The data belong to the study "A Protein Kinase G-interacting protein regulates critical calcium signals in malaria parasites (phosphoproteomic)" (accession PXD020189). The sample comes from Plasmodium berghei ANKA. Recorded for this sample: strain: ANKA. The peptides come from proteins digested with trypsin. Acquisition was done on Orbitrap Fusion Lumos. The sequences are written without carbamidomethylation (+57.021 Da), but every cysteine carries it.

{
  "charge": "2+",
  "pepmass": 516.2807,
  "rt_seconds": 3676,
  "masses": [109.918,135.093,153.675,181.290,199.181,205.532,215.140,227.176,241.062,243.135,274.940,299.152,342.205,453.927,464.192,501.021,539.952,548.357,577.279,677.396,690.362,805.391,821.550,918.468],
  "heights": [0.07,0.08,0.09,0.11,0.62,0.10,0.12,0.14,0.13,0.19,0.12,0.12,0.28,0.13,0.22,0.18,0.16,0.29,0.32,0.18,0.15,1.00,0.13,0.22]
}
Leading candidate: LLDILECR
Estimated probability: 99%
PTMs: only the fixed ones | Elemental formula: C44H78N12O14S | Mass error: -1.2 ppm | Explained intensity: 64% | Cleavages seen: 5 of 7 | Source protein: Uncharacterized protein (PBANKA_1235700, A0A509AR94) | Position in protein: 1065-1072
What each peak is:
- 464.192: y_3
- 577.279: y_4
- 690.362: y_5
- 805.391: y_6
- 918.468: y_7
- 227.176: b_2
- 342.205: b_3
- 199.181: a_2
- 215.140: internal LE-CO
- 243.135: internal LE